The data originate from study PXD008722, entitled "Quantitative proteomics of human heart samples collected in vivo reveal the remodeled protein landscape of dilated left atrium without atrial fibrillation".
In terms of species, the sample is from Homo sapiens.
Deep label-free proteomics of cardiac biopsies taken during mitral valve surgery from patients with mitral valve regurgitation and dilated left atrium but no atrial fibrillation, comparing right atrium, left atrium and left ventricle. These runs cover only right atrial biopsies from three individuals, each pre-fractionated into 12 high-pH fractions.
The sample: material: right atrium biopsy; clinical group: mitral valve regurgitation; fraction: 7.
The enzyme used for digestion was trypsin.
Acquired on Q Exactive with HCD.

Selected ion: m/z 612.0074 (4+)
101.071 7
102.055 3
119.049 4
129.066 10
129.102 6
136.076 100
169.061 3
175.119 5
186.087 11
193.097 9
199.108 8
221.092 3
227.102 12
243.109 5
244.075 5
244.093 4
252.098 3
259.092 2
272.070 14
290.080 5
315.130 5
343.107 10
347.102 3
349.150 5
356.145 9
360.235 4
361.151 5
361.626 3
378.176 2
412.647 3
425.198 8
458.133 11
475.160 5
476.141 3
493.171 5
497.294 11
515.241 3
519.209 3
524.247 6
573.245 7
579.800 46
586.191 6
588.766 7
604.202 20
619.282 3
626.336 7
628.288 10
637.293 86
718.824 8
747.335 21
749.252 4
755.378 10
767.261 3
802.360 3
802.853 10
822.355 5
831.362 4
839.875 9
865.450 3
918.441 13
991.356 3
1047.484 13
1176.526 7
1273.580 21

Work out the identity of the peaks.
y3 at 360.235, y4 at 497.294, y5 at 626.336, y6 at 755.378, y7 at 918.441, y8 at 1047.484, y8++ at 524.247, y9 at 1176.526, y9++ at 588.766, y10 at 1273.580, y10++ at 637.293, y10+++ at 425.198, y11++ at 718.824, y12++ at 747.335, y14++ at 839.875, b2 at 290.080, b4 at 476.141, b5 at 604.202, b6 at 767.261, y1-H2O at 129.102, y8-H2O++ at 515.241, y10-H2O++ at 628.288, y13-H2O++ at 802.360, y13-NH3++ at 802.853, y14-NH3++ at 831.362, b2-H2O at 272.070, b3-H2O at 343.107, b4-H2O at 458.133, b5-H2O at 586.191, b6-H2O at 749.252, b9-H2O at 991.356, a1 at 102.055, GQ internal at 186.087, YG-CO internal at 193.097, PE-CO internal at 199.108, YG internal at 221.092, PE internal at 227.102, GQG internal at 243.109, DQ internal at 244.093, EE internal at 259.092, ADQ internal at 315.130, C(cam)AD internal at 347.102, QYG internal at 349.150, PEE internal at 356.145, C(cam)ADQ internal at 475.160, YPEE internal at 519.209, imm(Q) at 101.071, imm(Y) at 136.076

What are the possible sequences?
1) EC(cam)ADQYGQGYPEEYEEHRGK: 99%

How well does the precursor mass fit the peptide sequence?
Theoretical m/z = 612.0067, thus error = +1.2 ppm.

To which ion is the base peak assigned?
The ion observed at m/z 136.076 is imm(Y). It represents the immonium ion of tyrosine.

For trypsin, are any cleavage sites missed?
Yes, 1: after R18.